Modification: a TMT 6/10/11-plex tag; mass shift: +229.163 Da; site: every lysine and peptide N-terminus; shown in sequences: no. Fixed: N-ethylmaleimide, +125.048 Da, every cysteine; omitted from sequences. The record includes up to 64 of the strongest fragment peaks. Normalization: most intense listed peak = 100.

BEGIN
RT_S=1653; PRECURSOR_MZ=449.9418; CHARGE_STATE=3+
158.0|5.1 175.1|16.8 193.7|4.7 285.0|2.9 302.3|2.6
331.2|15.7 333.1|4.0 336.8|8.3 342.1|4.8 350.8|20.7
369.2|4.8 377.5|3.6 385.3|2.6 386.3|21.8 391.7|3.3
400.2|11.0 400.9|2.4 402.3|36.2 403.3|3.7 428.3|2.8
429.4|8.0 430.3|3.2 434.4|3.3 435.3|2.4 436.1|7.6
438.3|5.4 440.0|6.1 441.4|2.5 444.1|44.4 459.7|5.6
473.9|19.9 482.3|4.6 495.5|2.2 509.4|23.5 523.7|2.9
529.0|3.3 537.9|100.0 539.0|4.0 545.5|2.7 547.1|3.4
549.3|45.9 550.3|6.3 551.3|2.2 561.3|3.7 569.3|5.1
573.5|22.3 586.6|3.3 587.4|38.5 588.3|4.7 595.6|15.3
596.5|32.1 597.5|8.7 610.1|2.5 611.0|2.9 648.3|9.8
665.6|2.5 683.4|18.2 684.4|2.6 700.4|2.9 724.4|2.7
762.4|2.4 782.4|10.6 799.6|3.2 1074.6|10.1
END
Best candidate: RLSNVFAGVR 0.99
PTMs: only the fixed ones
Elemental formula: C57[13C]4H103N18[15N]O15
Theoretical neutral mass: 1346.7986 Da
Explained intensity: 66%
Cleavages seen: 8 of 9
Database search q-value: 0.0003
Marked peaks:
- 537.9: b_8++
- 549.3: y_5
- 444.1: precursor-H2O+++
- 587.4: b_9++
- 402.3: y_4
- 509.4: b_7++
- 386.3: b_1
- 350.8: b_4++
- 473.9: b_6++
- 683.4: b_4-NH3
- 175.1: y_1
- 331.2: y_3
- 400.2: b_5++
- 1074.6: b_8
- 648.3: y_6
- 550.3: y_5 13C
- 193.7: b_1++
- 403.3: y_4 13C
- 799.6: b_5
- 700.4: b_4
- 684.4: b_4-NH3 13C
- 762.4: y_7

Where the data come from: The specimen is from Mus musculus. The digesting enzyme was trypsin. Mass spectrometer: LTQ Orbitrap Velos. Fragmentation method: CID. Fragments were measured at unit resolution, so match them within 0.5 m/z.